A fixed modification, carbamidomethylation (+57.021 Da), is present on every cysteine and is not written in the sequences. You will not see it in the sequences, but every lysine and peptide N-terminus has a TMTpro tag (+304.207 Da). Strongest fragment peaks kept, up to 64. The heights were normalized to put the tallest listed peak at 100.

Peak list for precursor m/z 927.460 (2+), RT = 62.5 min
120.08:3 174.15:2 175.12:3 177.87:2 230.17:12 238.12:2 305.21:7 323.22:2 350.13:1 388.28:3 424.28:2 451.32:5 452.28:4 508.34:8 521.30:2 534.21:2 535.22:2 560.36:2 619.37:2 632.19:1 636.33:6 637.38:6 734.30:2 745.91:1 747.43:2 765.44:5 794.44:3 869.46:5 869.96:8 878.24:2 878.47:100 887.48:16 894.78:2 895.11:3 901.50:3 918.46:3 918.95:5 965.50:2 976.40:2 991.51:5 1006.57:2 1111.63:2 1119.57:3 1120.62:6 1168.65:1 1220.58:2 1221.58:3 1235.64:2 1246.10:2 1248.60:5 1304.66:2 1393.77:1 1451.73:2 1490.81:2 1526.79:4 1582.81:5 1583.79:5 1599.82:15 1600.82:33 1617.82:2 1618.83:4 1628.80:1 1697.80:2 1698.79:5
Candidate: FS(+79.97)DNQLQEGK, probability 99%
Mods: phosphorylation on S2
Chemical formula: C65[13C]14H127N16[15N]4O28P
Explained intensity: 52%
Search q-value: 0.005
Measured neutral mass: 1852.905 Da
Peptide ends: one end was not made by the enzyme
Residues the ladder does not order: none
Fragment annotation: 120.08 is imm(F) | 305.21 is intact tag | 424.28 is a1 | 451.32 is y1 | 452.28 is b1 | 508.34 is y2 | 521.30 is b2-98 | 619.37 is y3-18 | 636.33 is b3-98 | 637.38 is y3 | 734.30 is b3 | 747.43 is y4-18 | 765.44 is y4 | 878.47 is precursor-98^2+ | 918.46 is precursor-18^2+ | 918.95 is precursor-17^2+ | 976.40 is b5 | 991.51 is b6-98 | 1006.57 is y6 | 1119.57 is b7-98 | 1120.62 is y7 | 1235.64 is y8 | 1248.60 is b8-98 | 1304.66 is y9-98

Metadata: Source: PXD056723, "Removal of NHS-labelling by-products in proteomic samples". Species listed for the study: Homo sapiens and Bos taurus. Recorded for this sample: strain: Expi293; material: cell line tryptic peptides; treatment: pooled quench conditions; extract: phosphopeptide enriched (Zr IMAC); pooled channels: Tris, hydroxylamine, methylamine quench. The protease used was trypsin. The instrument was Orbitrap Ascend, and the fragmentation method was HCD.